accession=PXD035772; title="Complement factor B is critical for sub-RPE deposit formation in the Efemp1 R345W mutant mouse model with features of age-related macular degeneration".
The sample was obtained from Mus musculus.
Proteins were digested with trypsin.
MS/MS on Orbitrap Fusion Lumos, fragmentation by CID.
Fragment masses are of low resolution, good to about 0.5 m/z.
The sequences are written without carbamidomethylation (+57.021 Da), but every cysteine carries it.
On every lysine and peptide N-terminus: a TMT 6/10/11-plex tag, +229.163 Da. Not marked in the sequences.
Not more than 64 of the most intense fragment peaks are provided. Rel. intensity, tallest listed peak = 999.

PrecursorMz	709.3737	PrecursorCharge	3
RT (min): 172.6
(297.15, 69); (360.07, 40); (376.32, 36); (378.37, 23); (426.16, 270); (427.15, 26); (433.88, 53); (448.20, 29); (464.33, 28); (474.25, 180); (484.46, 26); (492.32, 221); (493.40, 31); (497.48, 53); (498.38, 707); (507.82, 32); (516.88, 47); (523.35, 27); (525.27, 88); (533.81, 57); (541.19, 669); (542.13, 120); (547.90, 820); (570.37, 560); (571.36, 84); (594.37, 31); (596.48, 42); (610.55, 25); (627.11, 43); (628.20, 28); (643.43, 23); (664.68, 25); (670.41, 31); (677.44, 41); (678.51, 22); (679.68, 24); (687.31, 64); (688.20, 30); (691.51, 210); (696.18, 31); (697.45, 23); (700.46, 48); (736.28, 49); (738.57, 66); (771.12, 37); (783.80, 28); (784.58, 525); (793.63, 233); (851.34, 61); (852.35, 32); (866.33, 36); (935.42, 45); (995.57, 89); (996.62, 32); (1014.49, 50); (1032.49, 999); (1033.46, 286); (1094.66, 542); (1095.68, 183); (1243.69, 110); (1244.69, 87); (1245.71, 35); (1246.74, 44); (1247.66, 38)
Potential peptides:
- GAIVPAQEVPPPTVPM(ox)DY: leaning
- GAIVPAQEVPPPTVP(ox)MDY: doubtful
The fragments leave the site open.
Protein match: ATP-citrate synthase (Acly, Q91V92) | Position in protein: 798-815 | Species: Mus musculus | Neutral mass: 2125.099 Da
Peak identities under the best match:
297.15 y2
426.16 y3-H2O
427.15 y3-H2O M+1
498.38 b8 2+
541.19 y4
542.13 y4 M+1
547.90 b9 2+
570.37 b4
571.36 b4 M+1
596.48 b10 2+
738.57 b6
784.58 b14-H2O 2+
793.63 b14 2+
935.42 y8
995.57 b8
996.62 b8 M+1
1014.49 y9-H2O
1032.49 y9
1033.46 y9 M+1
1094.66 b9
1095.68 b9 M+1